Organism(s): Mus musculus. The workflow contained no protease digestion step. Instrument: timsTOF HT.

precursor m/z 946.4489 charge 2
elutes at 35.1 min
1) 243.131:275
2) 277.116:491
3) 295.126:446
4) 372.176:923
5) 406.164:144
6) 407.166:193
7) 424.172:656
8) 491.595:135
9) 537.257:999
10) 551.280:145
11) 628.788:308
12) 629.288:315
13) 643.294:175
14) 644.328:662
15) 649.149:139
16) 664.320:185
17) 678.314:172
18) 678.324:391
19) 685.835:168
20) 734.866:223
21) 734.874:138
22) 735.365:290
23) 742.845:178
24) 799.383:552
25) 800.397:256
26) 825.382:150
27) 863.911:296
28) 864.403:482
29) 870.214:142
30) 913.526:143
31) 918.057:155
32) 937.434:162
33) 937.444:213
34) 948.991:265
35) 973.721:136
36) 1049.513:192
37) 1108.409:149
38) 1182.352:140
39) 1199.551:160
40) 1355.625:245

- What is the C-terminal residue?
  Phenylalanine, written F.

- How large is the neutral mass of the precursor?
  Computed: 1890.883 Da. Method: (m/z − 1.00728) × 2.

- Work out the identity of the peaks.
  y4 537.257; b3 372.176; b6 644.328; y3 424.172; b15++ 799.383; y2-H2O 277.116; y2 295.126; b13++ 678.324; b12++ isotope 629.288; b12++ 628.788; b16++ 863.911; b14++ isotope 735.365; b2 243.131; b13 1355.625; b14++ 734.866; precursor-H2O++ 937.434; b11 1199.551; y15++ 825.382; y3-H2O 406.164

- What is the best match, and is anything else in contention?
  IEEGSKPEDVDGVLEEF
Conf.: firm
Could also be: n/a

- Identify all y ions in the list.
  y2, y3, y4 and y15.

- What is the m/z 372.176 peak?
  m/z 372.176 represents b3, namely the first 3 residues (IEE), charge 1+.